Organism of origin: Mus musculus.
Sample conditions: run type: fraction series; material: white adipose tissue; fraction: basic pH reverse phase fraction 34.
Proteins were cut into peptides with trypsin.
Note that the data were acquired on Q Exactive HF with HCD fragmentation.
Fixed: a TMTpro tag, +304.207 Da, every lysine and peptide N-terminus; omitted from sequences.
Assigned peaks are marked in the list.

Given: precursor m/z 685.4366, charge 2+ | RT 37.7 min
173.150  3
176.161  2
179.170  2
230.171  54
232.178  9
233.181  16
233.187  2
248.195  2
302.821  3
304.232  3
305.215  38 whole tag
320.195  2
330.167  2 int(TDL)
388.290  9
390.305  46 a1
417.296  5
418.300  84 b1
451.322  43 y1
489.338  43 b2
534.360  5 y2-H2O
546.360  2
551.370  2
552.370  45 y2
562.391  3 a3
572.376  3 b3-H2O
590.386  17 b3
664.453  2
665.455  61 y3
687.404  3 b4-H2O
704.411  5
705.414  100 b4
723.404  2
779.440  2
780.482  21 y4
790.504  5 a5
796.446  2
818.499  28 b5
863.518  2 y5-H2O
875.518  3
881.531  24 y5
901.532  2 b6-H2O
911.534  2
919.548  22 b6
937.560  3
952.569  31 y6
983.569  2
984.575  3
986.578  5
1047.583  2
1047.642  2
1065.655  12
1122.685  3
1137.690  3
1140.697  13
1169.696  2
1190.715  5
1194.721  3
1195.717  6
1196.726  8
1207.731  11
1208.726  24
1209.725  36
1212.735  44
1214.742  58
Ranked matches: {"LATDLTK": 0.99}
PTMs: only the fixed ones
Calculated monoisotopic mass: 1368.8474 Da
Precursor mass error: +8.2 ppm
Share of listed intensity explained: 62%
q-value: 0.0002
Source protein: Albumin (Alb, P07724)
Location: 258-264